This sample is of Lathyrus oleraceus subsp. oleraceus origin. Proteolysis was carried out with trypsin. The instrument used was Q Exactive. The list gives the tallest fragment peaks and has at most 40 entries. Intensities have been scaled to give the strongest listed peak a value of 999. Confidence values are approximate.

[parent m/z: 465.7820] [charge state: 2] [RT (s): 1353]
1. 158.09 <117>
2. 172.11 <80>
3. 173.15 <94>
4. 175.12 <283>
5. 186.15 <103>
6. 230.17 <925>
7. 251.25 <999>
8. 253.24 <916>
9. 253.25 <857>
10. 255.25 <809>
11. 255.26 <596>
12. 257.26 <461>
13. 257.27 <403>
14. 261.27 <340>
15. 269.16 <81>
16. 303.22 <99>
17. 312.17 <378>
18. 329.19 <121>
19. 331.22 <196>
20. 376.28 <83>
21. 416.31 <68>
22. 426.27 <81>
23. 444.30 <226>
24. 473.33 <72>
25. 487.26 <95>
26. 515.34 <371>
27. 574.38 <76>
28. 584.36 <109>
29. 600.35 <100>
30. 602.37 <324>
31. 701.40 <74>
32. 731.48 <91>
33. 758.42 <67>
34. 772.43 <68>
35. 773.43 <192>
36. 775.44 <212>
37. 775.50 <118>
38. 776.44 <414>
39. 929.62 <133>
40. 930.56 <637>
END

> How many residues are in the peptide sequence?
Length: 7 residues.

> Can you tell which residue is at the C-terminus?
Arginine (R).

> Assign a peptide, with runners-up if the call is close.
{"[TMT6plex]-TIASPGR": "very strong"}

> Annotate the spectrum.
y1-NH3	158.09
y1	175.12
intact tag	230.17
a1	303.22
y3-NH3	312.17
y3	329.19
b1	331.22
a2	416.31
b2	444.30
y5	487.26
b3	515.34
a4	574.38
b4-H2O	584.36
y6	600.35
b4	602.37
p	930.56

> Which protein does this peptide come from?
Fructose-bisphosphate aldolase 1, chloroplastic (Q01516, Pisum sativum), residues 19 to 25 (shared; other genes: 3).

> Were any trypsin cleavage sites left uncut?
No missed cleavages.

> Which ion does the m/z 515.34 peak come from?
The identity of the m/z 515.34 peak is b3: the first 3 residues (TIA), charge 1+.

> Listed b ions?
b1, b2, b3 and b4.